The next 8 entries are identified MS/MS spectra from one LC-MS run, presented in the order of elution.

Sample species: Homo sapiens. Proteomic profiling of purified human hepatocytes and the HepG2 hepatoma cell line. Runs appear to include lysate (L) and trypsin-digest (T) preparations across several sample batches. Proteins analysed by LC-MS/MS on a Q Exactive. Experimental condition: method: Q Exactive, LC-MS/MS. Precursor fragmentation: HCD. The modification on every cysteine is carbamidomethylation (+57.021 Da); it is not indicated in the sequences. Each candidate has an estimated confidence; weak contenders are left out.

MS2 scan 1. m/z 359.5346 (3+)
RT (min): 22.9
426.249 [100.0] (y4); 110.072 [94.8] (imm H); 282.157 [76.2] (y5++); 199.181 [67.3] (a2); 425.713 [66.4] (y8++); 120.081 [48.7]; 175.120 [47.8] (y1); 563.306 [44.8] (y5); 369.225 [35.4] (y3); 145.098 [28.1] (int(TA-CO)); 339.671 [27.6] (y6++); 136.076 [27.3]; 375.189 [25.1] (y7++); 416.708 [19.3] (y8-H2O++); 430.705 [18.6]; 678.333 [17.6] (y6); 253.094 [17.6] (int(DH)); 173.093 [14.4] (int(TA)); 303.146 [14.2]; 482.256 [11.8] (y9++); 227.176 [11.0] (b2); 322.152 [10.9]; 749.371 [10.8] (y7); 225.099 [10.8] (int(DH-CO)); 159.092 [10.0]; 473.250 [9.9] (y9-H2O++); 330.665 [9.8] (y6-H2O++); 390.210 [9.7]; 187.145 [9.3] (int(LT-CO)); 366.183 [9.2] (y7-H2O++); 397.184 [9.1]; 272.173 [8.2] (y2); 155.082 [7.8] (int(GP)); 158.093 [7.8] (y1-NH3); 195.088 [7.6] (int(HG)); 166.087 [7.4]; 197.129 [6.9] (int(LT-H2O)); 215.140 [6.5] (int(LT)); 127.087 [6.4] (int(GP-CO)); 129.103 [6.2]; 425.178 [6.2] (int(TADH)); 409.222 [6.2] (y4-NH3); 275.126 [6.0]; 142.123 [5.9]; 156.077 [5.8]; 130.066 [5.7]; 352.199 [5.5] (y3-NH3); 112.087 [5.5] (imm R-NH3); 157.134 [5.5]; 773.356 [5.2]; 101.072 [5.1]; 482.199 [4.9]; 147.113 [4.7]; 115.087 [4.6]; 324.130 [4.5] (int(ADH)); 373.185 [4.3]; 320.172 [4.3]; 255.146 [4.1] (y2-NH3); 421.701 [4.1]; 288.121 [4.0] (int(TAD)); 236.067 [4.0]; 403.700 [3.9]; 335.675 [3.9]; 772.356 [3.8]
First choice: LLTADHGPPR
Estimated probability: 0.99
Not ruled out: n/a
Formula: C47H77N15O14
Organism: Homo sapiens

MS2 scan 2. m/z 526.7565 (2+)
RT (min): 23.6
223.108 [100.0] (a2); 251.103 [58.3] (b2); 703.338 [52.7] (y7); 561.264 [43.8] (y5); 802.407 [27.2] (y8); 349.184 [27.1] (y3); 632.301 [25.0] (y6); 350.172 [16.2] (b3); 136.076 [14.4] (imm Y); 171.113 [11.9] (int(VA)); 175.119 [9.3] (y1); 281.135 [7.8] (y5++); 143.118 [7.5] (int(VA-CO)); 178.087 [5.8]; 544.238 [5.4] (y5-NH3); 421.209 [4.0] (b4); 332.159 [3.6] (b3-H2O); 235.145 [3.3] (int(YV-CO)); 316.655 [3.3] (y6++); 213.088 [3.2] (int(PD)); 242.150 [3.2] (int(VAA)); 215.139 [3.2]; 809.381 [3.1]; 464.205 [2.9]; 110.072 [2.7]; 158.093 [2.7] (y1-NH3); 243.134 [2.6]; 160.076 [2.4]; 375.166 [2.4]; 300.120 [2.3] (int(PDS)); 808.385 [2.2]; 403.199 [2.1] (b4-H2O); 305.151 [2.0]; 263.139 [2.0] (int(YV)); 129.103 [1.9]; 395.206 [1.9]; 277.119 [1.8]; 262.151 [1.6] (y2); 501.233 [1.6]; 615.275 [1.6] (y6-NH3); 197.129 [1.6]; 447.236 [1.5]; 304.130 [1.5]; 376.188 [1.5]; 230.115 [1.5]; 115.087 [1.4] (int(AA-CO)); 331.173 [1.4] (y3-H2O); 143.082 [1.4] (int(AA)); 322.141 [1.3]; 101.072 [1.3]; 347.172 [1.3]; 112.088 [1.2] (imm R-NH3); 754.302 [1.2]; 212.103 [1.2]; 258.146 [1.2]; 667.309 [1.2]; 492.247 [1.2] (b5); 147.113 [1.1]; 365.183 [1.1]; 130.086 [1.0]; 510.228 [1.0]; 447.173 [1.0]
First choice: SYVAAPDSSR
Estimated probability: 0.99
Not ruled out: n/a
Formula: C44H69N13O17
Organism: Homo sapiens

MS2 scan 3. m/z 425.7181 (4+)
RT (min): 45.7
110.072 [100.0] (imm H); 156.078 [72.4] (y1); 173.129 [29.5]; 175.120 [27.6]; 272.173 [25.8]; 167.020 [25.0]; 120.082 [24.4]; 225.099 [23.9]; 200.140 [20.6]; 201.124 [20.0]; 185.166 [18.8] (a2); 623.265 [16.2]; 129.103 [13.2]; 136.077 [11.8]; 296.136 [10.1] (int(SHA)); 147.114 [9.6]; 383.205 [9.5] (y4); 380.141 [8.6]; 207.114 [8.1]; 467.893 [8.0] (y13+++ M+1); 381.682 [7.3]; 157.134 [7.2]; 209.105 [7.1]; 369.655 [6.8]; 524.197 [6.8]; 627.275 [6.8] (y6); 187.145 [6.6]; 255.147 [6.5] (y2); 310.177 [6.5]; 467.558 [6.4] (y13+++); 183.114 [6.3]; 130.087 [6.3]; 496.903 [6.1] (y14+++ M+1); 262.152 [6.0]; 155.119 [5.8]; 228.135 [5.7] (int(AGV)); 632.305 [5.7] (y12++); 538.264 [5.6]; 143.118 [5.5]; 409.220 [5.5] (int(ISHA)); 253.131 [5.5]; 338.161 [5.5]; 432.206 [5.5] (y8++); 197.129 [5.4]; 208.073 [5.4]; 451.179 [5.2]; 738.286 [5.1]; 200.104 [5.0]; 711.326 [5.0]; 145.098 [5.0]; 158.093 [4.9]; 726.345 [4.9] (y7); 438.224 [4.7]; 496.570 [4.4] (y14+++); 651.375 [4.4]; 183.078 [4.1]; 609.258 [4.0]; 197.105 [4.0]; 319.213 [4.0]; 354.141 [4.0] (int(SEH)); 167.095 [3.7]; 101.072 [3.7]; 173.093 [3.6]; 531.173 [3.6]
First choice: VISHAISEHVEDAGVH
Estimated probability: 0.99
Not ruled out: n/a
Formula: C73H114N22O25
Organism: Homo sapiens

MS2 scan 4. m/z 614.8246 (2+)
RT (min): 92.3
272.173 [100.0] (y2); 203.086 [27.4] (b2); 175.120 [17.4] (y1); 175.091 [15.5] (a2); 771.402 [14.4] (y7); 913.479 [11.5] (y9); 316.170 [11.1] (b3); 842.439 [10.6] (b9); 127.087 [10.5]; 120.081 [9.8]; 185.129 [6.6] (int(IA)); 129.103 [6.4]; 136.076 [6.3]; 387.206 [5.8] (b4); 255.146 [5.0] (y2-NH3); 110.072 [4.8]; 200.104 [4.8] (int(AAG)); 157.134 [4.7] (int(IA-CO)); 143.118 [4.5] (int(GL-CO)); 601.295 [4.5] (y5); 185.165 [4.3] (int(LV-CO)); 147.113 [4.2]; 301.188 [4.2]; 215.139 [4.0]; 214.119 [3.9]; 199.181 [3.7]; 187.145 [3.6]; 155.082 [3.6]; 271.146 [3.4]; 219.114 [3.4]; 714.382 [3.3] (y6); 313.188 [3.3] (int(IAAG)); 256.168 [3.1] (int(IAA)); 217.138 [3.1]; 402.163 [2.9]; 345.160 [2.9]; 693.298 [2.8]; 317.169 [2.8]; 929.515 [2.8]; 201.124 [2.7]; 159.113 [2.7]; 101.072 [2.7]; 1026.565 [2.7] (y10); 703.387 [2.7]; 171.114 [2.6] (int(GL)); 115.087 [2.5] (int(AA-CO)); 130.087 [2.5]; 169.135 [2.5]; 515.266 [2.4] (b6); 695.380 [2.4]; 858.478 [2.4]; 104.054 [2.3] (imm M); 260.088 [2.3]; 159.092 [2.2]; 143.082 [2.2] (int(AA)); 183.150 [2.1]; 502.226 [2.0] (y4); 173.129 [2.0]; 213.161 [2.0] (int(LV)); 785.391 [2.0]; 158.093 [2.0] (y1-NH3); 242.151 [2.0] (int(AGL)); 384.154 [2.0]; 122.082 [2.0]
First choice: AMIAAGLVDDPR
Estimated probability: 0.99
Not ruled out: n/a
Formula: C52H89N15O17S
Organism: Homo sapiens

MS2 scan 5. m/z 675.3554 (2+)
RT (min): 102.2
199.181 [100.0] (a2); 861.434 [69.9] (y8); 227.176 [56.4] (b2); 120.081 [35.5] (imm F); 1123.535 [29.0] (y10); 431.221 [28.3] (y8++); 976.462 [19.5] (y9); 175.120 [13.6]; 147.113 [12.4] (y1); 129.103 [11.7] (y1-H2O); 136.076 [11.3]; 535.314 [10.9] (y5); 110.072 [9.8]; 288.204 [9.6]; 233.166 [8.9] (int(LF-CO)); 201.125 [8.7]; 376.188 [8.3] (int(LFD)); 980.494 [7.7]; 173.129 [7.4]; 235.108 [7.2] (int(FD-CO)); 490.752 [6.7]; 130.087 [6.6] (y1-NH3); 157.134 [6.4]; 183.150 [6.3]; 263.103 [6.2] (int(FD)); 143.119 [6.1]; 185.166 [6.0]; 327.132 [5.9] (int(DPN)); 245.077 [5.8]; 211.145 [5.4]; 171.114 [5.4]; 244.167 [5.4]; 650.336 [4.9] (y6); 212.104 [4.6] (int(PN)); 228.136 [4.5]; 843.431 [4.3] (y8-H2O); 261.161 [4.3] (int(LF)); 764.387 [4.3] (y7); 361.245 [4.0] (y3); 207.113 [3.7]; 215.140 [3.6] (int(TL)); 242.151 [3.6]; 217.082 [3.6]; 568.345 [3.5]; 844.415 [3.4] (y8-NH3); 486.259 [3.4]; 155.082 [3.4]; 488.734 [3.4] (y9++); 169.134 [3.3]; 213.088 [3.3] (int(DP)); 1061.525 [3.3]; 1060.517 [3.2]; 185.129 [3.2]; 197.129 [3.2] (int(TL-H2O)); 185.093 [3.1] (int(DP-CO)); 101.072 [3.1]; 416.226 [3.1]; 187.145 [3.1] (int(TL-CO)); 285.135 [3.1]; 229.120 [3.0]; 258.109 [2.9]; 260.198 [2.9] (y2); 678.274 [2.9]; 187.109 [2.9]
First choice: ILFDPNDSSTLK
Estimated probability: 0.99
Not ruled out: n/a
Formula: C60H96N14O21
Organism: Homo sapiens

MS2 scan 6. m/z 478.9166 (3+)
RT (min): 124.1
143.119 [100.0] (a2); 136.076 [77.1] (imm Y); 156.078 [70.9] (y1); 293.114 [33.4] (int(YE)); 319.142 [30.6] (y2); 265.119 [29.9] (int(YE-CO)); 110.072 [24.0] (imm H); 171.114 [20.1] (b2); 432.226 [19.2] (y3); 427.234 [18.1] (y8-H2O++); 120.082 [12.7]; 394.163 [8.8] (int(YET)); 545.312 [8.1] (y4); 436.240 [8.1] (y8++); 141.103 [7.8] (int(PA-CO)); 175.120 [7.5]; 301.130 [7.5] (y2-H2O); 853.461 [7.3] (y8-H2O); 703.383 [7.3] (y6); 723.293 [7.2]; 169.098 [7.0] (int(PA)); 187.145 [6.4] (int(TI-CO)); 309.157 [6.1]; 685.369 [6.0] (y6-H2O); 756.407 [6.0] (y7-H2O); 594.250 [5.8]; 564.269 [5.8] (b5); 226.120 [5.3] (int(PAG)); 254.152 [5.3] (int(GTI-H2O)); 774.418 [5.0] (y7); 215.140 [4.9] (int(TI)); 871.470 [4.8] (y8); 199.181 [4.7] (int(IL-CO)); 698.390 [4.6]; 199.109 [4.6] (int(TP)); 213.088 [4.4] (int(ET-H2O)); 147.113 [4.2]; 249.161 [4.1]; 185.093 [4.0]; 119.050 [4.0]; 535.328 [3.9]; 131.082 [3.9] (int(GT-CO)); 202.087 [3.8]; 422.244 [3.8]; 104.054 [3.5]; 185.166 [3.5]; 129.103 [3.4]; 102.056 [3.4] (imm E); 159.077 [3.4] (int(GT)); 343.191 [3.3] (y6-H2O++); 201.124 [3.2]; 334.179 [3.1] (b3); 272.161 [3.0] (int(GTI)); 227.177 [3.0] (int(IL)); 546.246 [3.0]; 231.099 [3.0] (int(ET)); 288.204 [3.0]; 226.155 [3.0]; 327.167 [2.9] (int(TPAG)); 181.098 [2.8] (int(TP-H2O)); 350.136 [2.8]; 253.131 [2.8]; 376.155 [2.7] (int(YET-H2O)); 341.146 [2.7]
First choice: GIYETPAGTILYH
Estimated probability: 0.99
Not ruled out: n/a
Formula: C67H99N15O20
Organism: Homo sapiens

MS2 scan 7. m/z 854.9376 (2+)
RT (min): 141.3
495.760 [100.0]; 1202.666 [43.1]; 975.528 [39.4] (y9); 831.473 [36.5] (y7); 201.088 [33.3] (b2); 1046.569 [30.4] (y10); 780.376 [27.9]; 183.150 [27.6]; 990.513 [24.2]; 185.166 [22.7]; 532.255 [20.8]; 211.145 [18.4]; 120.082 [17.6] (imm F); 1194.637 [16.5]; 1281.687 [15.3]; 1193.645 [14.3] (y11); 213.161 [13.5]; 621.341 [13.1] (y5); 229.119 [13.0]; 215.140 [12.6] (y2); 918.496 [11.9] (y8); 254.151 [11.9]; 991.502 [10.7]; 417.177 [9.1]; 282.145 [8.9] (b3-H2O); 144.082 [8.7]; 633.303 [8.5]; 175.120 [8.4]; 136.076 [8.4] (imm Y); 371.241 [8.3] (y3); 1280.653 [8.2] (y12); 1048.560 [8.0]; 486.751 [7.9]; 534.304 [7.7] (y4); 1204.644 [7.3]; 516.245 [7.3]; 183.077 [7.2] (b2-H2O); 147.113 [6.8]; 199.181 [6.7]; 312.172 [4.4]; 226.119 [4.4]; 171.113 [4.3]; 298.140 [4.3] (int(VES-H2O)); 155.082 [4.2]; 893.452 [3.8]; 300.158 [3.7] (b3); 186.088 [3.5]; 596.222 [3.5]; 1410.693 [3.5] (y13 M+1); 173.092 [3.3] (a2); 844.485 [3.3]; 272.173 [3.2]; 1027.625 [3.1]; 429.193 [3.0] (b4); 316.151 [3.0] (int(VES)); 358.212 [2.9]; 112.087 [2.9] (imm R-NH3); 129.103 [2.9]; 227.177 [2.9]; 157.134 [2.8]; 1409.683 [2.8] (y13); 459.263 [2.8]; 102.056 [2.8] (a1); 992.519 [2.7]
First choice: EAVESFAGSPLSYRPV
Estimated probability: 0.99
Not ruled out: n/a
Formula: C77H117N19O25
Organism: Homo sapiens

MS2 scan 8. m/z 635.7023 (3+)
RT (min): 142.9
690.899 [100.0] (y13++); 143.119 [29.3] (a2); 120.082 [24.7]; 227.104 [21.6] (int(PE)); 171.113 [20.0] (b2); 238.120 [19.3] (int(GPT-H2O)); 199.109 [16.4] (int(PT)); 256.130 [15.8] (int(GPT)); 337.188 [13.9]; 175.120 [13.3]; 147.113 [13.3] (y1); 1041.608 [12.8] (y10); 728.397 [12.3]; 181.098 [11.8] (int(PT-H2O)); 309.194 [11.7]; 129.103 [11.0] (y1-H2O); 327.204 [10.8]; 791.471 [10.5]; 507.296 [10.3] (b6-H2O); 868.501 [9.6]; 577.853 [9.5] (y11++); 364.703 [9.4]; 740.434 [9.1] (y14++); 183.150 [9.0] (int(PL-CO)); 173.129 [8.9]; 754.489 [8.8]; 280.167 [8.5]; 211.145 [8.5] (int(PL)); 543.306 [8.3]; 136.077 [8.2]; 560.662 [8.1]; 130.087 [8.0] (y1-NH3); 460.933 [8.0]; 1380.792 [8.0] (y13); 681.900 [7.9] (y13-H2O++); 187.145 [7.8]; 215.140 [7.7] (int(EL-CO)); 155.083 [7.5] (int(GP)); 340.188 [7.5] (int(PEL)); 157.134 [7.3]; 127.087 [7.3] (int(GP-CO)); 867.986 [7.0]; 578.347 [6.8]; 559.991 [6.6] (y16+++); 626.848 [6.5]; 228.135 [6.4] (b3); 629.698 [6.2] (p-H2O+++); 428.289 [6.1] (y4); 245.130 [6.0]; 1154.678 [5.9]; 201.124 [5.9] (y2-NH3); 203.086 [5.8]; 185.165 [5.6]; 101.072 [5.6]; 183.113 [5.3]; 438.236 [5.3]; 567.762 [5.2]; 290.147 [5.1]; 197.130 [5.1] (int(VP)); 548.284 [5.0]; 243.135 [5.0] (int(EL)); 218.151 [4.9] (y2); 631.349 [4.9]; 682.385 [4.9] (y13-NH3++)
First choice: GLGPTVPELGTEGLRPLAK
Estimated probability: 0.99
Not ruled out: n/a
Formula: C85H145N23O26
Organism: Homo sapiens